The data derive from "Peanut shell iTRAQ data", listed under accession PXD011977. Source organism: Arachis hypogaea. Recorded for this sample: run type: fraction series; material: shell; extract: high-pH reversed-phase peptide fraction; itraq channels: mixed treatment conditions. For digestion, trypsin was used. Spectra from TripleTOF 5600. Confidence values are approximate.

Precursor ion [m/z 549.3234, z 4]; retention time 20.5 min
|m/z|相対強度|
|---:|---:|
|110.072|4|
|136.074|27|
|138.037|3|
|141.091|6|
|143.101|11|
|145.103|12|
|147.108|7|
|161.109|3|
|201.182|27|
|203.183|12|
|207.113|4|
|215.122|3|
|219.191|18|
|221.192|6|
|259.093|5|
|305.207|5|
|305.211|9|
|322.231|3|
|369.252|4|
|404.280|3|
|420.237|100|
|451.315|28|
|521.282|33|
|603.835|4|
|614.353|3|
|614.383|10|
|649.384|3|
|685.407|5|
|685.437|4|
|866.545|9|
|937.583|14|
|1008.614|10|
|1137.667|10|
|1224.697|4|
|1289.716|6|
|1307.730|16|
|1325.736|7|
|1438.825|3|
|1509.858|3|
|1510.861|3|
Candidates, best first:
  [iTRAQ8plex]-K[iTRAQ8plex]EAAESTLAAYK[iTRAQ8plex], high
Calculated monoisotopic mass: 2193.2773 Da
Share of listed intensity explained: 38%
Cleavages seen: 11 of 11
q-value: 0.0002
Residues the ladder does not order: none
Annotated peaks: 136.074 imm(Y); 305.211 cleaved tag; 369.252 b_1(2+); 451.315 y_1; 603.835 b_6-H2O(2+); 614.383 y_2; 685.407 y_3; 866.545 b_2; 937.583 b_3; 1008.614 b_4; 1137.667 b_5; 1224.697 b_6; 1307.730 b_7-H2O; 1325.736 b_7; 1438.825 b_8; 1509.858 b_9; 1510.861 b_9 M+1